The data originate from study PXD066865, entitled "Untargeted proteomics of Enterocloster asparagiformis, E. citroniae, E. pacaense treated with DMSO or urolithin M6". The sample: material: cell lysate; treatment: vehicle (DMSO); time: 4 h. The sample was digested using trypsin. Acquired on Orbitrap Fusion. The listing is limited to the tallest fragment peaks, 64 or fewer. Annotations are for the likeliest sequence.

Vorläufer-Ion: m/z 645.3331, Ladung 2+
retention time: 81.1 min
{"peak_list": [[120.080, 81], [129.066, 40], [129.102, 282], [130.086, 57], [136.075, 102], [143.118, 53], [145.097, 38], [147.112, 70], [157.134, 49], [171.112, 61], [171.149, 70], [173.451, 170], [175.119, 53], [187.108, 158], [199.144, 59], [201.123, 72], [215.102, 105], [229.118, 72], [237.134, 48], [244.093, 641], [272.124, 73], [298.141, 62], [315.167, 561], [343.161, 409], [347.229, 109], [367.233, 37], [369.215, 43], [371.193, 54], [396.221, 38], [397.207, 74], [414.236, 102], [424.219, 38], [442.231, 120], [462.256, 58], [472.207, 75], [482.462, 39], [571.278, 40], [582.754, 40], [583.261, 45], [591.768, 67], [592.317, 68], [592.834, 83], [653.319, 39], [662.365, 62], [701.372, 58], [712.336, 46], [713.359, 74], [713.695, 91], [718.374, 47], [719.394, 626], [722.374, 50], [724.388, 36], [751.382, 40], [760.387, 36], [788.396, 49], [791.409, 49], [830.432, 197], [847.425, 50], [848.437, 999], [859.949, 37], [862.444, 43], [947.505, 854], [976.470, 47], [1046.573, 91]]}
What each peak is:
y1: 147.112
y3: 347.229
y4: 462.256
y7: 719.394
y8: 848.437
y9: 947.505
y10: 1046.573
b2: 129.066
b3: 244.093
b4: 343.161
b5: 442.231
b6: 571.278
y1-H2O: 129.102
y1-NH3: 130.086
y8-H2O: 830.432
b5-H2O: 424.219
a4: 315.167
a5: 414.236
int VV-CO: 171.149
int DV-CO: 187.108
int VV: 199.144
int TV: 201.123
int DV: 215.102
int VE: 229.118
int GDV: 272.124
int GDVV: 371.193
What it could be:
- AGDVVEGTVDSLK, tentative
- AGDVVEGTVDSIK, tentative
The I/L forms fit the peaks equally well.
Measured neutral mass: 1288.652 Da